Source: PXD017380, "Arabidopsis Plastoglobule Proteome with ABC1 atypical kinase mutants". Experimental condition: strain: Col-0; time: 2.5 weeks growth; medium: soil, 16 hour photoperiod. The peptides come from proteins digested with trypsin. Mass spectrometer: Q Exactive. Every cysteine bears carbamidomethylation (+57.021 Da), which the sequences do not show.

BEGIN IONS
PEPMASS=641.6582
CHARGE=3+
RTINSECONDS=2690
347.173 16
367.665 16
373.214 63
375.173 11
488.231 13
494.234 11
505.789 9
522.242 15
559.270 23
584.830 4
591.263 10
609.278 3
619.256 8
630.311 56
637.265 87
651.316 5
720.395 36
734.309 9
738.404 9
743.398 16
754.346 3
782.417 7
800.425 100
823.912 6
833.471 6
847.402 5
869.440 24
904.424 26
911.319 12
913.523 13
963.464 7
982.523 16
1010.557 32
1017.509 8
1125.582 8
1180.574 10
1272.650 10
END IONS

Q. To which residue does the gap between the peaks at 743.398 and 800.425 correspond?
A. A difference of 57.027 is observed; it matches glycine (G), residue mass 57.021.

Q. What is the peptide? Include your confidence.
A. IYPGGYFDPLGLAADPEK (very strong, 99%)

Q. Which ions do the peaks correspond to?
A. 373.214 = y3+, 488.231 = y4+, 559.270 = y5+, 630.311 = y6+, 743.398 = y7+, 800.425 = y8+, 1010.557 = y10+, 505.789 = y10++, 1125.582 = y11+, 1272.650 = y12+, 823.912 = y16++, 651.316 = b6+, 1180.574 = b11+, 782.417 = y8-H2O+, 637.265 = int. PGGYFD

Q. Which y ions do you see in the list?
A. y3, y4, y5, y6, y7, y8, y10, y11, y12 and y16.